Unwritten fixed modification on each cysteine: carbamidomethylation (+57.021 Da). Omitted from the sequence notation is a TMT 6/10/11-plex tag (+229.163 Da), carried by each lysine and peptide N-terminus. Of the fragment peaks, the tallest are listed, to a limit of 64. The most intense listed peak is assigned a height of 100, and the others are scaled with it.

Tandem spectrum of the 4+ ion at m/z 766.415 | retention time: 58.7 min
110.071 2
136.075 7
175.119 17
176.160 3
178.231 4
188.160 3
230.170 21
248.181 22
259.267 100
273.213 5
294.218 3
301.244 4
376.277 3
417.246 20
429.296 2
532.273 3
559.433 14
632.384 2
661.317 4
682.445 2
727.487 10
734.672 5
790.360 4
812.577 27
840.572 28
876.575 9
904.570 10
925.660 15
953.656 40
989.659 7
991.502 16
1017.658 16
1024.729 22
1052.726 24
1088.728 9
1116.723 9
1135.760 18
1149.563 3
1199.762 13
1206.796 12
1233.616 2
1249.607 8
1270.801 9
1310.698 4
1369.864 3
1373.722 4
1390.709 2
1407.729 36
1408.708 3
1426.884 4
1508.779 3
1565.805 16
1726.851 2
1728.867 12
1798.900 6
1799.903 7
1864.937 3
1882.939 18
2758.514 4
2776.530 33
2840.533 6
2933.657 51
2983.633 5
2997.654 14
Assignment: KM[+15.9949]GLLVM[+15.9949]AYGTPYKEEDIER (99%)
Modifications: oxidation on M2 and oxidation on M7
Molecular formula: C128[13C]12H227N28[15N]3O40S2
Calculated mass: 3061.6437 Da
Explained intensity: 49%
Bonds covered: 14 of 19
From protein: Coproporphyrin III ferrochelatase (cpfC, P32396)
Position in protein: 5-24
Observed mass: 3061.631 Da
Order not shown by the fragments: M2-L4, P12-K14, I18-E19
Fragment matches: y1 at 175.119, y3 at 417.246, y4 at 532.273, y5 at 661.317, y6 at 790.360, y9 at 1407.729, y10 at 1508.779, y11 at 1565.805, y12 at 1728.867, y13 at 1799.903, b1^2 at 294.218, b4 at 904.570, b5 at 1017.658, b6 at 1116.723, b7^2 at 632.384, y9-17 at 1390.709, y14-64 at 1882.939, b3-64 at 727.487, b4-64 at 840.572, b5-64 at 953.656, b6-64 at 1052.726, b7-64 at 1199.762, b8-64 at 1270.801, a1 at 559.433, a4 at 876.575, a5 at 989.659, a6 at 1088.728, PYKEED internal at 991.502, imm(Y) at 136.075, whole tag at 230.170

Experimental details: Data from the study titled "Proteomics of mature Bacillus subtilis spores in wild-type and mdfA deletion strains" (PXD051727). The sample was taken from Bacillus subtilis PY79. Sample conditions: strain: PY79; material: mature spores; extract: high pH reversed-phase peptide fraction; fraction: 5. Digestion of the proteins employed trypsin. The spectra were recorded on Orbitrap Fusion.